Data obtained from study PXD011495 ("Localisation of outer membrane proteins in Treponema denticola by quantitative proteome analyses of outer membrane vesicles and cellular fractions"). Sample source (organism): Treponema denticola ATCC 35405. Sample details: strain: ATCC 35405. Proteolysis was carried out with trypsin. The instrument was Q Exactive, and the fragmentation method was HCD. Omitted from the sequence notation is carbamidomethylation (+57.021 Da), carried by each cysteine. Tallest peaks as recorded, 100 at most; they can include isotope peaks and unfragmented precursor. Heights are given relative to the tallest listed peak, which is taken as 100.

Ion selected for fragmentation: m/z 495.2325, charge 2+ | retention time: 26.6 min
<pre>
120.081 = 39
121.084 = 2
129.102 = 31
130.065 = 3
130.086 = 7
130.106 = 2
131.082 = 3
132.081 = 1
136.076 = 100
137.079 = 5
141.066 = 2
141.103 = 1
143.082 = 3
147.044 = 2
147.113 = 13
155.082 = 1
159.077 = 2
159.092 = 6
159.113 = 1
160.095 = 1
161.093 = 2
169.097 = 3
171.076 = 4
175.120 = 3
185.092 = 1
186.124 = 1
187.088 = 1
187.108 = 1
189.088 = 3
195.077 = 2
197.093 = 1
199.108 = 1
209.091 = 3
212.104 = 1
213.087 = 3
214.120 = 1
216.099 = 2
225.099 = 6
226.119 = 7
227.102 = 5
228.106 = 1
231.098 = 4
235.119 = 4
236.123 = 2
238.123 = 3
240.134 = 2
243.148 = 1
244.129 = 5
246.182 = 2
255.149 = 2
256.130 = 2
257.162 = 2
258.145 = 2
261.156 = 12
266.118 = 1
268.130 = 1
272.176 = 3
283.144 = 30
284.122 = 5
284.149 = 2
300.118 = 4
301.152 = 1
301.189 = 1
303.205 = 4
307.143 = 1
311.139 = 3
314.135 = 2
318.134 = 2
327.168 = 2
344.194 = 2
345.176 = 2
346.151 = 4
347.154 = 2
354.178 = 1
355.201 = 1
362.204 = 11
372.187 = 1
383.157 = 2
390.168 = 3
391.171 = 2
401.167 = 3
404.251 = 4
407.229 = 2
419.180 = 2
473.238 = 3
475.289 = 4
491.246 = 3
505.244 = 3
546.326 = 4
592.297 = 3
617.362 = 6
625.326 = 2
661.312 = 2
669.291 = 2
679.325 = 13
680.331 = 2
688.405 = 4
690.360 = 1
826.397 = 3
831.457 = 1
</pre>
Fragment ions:
* 147.113 = y1 +K
* 261.156 = y2 +N
* 362.204 = y3 +T
* 491.246 = y4 +E
* 592.297 = y5 +T
* 679.325 = y6 +S
* 826.397 = y7 +F
* 311.139 = b2 +YF
* 129.102 = y1-H2O
* 130.086 = y1-NH3
* 243.148 = y2-H2O
* 244.129 = y2-NH3
* 344.194 = y3-H2O
* 345.176 = y3-NH3
* 473.238 = y4-H2O
* 661.312 = y6-H2O
* 283.144 = a2
* 161.093 = int. ST-CO
* 171.076 = int. ST-H2O
* 189.088 = int. ST
* 213.087 = int. TE-H2O
* 216.099 = int. TN
* 231.098 = int. TE
* 419.180 = int. STET
* 120.081 = imm(F)
* 136.076 = imm(Y)
* 121.084 = imm(F) M+1
* 130.106 = y1-H2O M+1
* 137.079 = imm(Y) M+1
* 284.149 = a2 M+1
* 680.331 = y6 M+1
ID: YFSTETNK (very strong)
Monoisotopic mass: 988.4502 Da
Error: +0.3 ppm
Bonds covered: 7 of 7
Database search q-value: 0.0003
Source protein: Lipoprotein (TDE_0803, Q73PJ6)
Residues: 410-417
Protein's organism: Treponema denticola
Measured neutral mass: 988.450 Da
Order taken from the database: none